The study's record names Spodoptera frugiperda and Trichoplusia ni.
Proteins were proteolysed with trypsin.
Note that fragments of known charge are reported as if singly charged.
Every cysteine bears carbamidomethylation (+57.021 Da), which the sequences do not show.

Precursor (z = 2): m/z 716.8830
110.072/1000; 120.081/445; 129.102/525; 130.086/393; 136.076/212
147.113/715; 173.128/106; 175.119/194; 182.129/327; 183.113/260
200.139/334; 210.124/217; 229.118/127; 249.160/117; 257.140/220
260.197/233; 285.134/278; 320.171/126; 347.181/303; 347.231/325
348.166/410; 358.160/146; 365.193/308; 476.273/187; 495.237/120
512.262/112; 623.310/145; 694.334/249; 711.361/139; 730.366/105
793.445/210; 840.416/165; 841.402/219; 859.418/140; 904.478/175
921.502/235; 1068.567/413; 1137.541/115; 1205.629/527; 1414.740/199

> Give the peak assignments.
147.113 [y1], 260.197 [y2], 347.231 [y3], 476.273 [y4], 793.445 [y7], 921.502 [y8], 1068.567 [y9], 1205.629 [y10], 365.193 [b3], 512.262 [b4], 711.361 [b6], 129.102 [y1-H2O], 130.086 [y1-NH3], 904.478 [y8-NH3], 210.124 [b2-H2O], 347.181 [b3-H2O], 348.166 [b3-NH3], 495.237 [b4-NH3], 694.334 [b6-NH3], 840.416 [b7-H2O], 841.402 [b7-NH3], 200.139 [a2], 229.118 [internal VE], 257.140 [internal HF-CO], 285.134 [internal HF], 110.072 [Imm-H], 120.081 [Imm-F]

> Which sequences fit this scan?
#1 QVHFQAFVESLK (0.99)

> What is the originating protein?
SFRICE_025813 (LOC118264679, A0A2H1W9H6, Spodoptera frugiperda), residues 58 to 69.